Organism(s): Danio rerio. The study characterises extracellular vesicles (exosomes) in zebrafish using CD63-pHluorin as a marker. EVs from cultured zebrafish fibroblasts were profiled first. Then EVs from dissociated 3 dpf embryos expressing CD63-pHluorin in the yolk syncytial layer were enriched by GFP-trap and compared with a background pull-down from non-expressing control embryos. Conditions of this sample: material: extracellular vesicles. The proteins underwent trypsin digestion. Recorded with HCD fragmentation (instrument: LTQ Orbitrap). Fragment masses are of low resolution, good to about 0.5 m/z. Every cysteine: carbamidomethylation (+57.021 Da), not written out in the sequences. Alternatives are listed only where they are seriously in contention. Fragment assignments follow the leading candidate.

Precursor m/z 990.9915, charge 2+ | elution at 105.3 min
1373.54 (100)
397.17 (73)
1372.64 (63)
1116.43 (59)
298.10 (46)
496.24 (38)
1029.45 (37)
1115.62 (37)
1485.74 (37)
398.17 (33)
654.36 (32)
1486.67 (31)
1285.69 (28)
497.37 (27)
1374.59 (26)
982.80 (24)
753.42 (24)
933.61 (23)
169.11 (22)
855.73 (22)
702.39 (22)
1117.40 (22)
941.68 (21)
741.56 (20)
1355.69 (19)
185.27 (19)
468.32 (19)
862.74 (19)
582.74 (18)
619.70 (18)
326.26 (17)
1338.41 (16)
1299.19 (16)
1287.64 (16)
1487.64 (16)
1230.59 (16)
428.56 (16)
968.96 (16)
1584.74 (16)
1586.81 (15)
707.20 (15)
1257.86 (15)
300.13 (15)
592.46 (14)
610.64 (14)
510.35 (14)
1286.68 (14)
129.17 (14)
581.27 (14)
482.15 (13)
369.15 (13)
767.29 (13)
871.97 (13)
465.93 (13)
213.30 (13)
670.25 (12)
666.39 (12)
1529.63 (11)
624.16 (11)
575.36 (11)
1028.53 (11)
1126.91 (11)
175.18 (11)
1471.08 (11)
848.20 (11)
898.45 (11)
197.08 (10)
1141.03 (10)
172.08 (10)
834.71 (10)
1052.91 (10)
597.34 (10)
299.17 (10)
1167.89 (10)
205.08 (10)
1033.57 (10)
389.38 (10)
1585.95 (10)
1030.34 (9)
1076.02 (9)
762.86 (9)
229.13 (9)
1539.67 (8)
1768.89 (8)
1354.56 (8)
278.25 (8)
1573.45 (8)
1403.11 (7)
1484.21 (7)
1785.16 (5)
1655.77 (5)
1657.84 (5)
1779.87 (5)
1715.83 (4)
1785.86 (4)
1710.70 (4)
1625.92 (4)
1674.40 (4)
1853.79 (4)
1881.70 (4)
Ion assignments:
* 175.18 = y1
* 1028.53 = y8
* 1115.62 = y9
* 1285.69 = y11
* 1372.64 = y12
* 1485.74 = y13
* 1584.74 = y14
* 1655.77 = y15
* 1881.70 = y17
* 941.68 = y17²⁺
* 197.08 = b2
* 326.26 = b3
* 397.17 = b4
* 496.24 = b5
* 753.42 = b8
* 1354.56 = y12-H2O
* 1355.69 = y12-NH3
* 169.11 = a2
* 298.10 = a3
* 369.15 = a4
* 468.32 = a5
* 581.27 = a6
* 1286.68 = y11 13C
* 1486.67 = y13 13C
Rank 1: VPEAVISGLSPGEEYMFR
Conf.: almost certain, 99%
Alternative assignments: nothing close
Modified residues: none
Elemental formula: C89H137N21O28S
Monoisotopic mass: 1979.9663 Da
Matched intensity: 34%
Bond coverage: 11 of 17
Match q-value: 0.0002
Species: Danio rerio
Neutral mass: 1979.968 Da
Order not shown by the fragments: P11-F17